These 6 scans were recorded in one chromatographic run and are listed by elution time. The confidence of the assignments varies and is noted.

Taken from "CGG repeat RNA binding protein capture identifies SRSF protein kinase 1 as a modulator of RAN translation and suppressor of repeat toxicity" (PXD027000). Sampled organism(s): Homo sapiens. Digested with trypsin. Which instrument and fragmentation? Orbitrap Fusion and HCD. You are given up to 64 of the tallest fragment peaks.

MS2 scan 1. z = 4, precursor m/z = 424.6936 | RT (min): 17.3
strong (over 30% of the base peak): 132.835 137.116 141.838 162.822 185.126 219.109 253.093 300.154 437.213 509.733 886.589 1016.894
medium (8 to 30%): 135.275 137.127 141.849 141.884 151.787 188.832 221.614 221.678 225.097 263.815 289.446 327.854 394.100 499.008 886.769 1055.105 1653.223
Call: DHSDSK[Label:13C(6)15N(2)]DQSDK[Label:13C(6)15N(2)]HDR[Label:13C(6)15N(4)] (0.90)
Modified residues: a heavy SILAC label on K6, a heavy SILAC label on K11 and a heavy SILAC label on R14
Calculated mass: 1694.7455 Da
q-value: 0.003
Precursor neutral mass: 1694.745 Da
Assignments: 185.13 y(1), 300.15 y(2), 437.21 y(3), 219.11 y(3)++, 509.73 y(8)++, 253.09 b(2), 225.10 a(2)

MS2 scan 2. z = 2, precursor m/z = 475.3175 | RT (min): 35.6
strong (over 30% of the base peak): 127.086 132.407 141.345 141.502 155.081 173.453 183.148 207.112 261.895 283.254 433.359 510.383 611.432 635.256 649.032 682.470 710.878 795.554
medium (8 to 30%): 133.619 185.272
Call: GPLATGGIK[Label:2H(4)]K[Label:2H(4)] (0.99)
Modified residues: a SILAC label on K9 and a SILAC label on K10
Calculated mass: 948.6208 Da
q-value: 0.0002
Precursor neutral mass: 948.620 Da
Assignments: 283.25 y(2), 510.38 y(5), 611.43 y(6), 682.47 y(7), 795.55 y(8), 155.08 b(2), 127.09 a(2)

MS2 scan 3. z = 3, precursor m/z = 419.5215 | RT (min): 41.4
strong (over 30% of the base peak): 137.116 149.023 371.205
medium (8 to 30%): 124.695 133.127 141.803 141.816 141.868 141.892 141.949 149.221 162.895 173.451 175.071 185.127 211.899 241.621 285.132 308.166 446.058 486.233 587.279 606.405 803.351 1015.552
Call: DSDK[Label:13C(6)15N(2)]TDTDWR[Label:13C(6)15N(4)] (0.99)
Modified residues: a heavy SILAC label on K4 and a heavy SILAC label on R10
Calculated mass: 1255.5436 Da
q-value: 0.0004
Precursor neutral mass: 1255.543 Da
Assignments: 185.13 y(1), 371.21 y(2), 486.23 y(3), 587.28 y(4), 803.35 y(6), 175.07 a(2)

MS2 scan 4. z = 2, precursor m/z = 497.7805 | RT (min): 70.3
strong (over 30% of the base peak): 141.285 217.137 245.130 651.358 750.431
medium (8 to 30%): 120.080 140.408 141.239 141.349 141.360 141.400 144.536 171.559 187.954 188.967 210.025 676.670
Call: MLVSGAGDIK[Label:2H(4)] (0.60)
Precursor neutral mass: 993.546 Da
Assignments: 651.36 y(7), 750.43 y(8), 245.13 b(2), 217.14 a(2)

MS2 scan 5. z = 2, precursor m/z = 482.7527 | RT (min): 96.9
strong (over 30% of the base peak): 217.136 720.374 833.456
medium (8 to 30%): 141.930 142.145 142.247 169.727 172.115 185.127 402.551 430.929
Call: MLGALYMR[Label:13C(6)15N(4)] (0.80)
Precursor neutral mass: 963.491 Da
Assignments: 185.13 y(1), 720.37 y(6), 833.46 y(7), 217.14 a(2)

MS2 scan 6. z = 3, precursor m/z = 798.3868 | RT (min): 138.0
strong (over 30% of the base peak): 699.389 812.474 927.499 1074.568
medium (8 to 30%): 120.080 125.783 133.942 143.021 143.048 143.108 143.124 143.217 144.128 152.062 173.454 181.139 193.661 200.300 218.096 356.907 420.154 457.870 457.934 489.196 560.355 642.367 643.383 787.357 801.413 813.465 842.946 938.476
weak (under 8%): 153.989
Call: AQSSQDAVSSMNLFDLGGQYLR[Label:13C(6)] (0.90)
Modified residues: a heavy SILAC label on R22
Calculated mass: 2392.1425 Da
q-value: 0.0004
Precursor neutral mass: 2392.139 Da
Assignments: 181.14 y(1), 642.37 y(5), 699.39 y(6), 812.47 y(7), 927.50 y(8), 1074.57 y(9), 787.36 b(8), 420.15 int(SSMN), 120.08 Imm-F